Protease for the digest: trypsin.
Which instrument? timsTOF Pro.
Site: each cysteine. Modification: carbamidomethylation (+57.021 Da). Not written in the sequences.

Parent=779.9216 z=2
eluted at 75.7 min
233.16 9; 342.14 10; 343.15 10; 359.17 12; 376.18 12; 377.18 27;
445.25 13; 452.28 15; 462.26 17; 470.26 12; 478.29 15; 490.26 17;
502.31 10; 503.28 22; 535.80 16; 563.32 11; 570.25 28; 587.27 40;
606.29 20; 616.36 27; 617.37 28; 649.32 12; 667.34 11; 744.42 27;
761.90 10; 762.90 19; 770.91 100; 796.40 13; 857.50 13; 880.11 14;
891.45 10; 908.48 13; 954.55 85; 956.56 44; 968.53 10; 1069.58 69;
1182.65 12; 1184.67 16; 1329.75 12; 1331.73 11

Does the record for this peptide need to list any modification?
No, none to report.

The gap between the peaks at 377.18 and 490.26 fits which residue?
It works out to 113.08, which fits leucine or isoleucine (L/I) (residue mass 113.08).

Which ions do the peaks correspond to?
377.18 is b3, 452.28 is internal PLQL, 462.26 is a4, 490.26 is b4, 503.28 is y4, 587.27 is b5-H2O, 616.36 is y5, 744.42 is y6, 770.91 is parent-H2O++, 857.50 is y7, 954.55 is y8, 1069.58 is y9

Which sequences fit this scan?
QTFIDPLQLLQDK [almost certain]